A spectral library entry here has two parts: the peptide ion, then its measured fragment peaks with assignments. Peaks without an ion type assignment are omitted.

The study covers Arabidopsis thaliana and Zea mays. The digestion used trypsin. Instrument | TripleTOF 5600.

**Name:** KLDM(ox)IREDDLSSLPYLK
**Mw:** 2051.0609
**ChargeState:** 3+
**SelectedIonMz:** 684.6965
(129.106 177) y1-H2O+ / (130.092 73) y1-NH3+ / (214.194 29) a2+ /
(260.205 149) y2+ / (340.191 36) b3-NH3+ / (357.209 29) b3+ /
(374.213 76) internal-LPY / (423.259 36) y3+ / (440.253 22) b4-CH4SO+ /
(520.320 272) y4+ / (633.413 53) y5+ / (663.376 58) precursor-CH4SO+++ /
(663.701 126) precursor-CH4SO+++ isotope / (679.039 83) precursor-NH3+++ / (710.341 59) b12++ /
(720.449 73) y6+ / (757.888 73) b13-H2O++ / (766.898 53) b13++ /
(807.453 64) y7+ / (815.405 44) b14++ / (848.444 58) y14++ /
(873.965 51) y15-CH4SO++ / (888.470 43) b15-NH3++ / (896.949 50) b15++ /
(897.435 51) y15-NH3++ / (905.929 66) y15++ / (920.567 118) y8+ /
(954.019 36) y16-NH3++ / (1114.482 29) b9-H2O+ / (1132.526 36) b9+ /
(1227.602 38) b10-H2O+ / (1228.565 31) b10-NH3+ / (1402.690 83) b12-NH3+ /
(1532.775 36) b13+ / (1923.995 279) y16+ / (2052.077 1000) precursor+
Confidence in the match: 99%